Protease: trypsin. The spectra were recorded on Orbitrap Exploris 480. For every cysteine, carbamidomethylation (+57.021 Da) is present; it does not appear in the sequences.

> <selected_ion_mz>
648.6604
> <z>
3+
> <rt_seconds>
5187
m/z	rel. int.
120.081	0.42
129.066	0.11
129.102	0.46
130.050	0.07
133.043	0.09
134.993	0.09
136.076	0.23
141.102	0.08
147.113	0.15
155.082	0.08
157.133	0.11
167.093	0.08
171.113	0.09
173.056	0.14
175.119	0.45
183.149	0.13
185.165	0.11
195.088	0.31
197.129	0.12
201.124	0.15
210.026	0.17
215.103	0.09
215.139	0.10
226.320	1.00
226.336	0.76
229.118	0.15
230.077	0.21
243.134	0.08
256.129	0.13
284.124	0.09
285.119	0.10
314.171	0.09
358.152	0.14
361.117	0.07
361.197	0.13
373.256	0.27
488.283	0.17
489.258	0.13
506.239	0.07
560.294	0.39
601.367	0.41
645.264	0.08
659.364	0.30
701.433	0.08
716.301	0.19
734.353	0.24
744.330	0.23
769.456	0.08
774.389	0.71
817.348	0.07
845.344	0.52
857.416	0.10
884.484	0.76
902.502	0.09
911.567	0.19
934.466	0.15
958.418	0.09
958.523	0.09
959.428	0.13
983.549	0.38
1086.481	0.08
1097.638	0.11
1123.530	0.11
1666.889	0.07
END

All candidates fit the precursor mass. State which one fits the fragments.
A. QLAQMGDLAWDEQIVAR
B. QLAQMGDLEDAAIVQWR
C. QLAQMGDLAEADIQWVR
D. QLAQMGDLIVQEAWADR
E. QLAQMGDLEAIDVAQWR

E

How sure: 99%
Fragment annotation: y1 at 175.12 | y2 at 361.20 | y3 at 489.26 | y4 at 560.29 | y5 at 659.36 | b7 at 744.33 | y6 at 774.39 | b8 at 857.42 | y8 at 958.52